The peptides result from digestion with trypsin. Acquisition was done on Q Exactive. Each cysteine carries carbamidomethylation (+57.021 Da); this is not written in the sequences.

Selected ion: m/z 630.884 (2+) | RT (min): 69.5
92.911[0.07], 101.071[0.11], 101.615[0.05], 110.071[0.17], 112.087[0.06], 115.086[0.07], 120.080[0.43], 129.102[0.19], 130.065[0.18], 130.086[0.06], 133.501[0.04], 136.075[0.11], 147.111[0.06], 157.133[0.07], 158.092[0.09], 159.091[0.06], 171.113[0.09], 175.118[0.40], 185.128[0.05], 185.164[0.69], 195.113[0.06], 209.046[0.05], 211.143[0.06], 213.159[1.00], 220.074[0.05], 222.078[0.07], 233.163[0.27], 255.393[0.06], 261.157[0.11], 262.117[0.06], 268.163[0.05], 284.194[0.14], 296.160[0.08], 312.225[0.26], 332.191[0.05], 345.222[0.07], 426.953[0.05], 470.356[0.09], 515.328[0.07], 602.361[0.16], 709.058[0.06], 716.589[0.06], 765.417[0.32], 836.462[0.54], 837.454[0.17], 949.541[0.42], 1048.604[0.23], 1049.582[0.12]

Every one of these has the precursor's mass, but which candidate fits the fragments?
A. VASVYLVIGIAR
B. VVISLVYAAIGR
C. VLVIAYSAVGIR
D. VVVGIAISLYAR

C - VLVIAYSAVGIR.

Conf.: 99%
Explained peaks: 112.087 (imm(R-NH3)), 136.075 (imm(Y)), 157.133 (int IA-CO), 158.092 (y1-NH3), 171.113 (int AV), 175.118 (y1), 185.128 (int IA), 185.164 (a2), 213.159 (b2), 284.194 (int VIA), 312.225 (b3), 345.222 (y3), 515.328 (y5), 602.361 (y6), 765.417 (y7), 836.462 (y8), 949.541 (y9), 1048.604 (y10)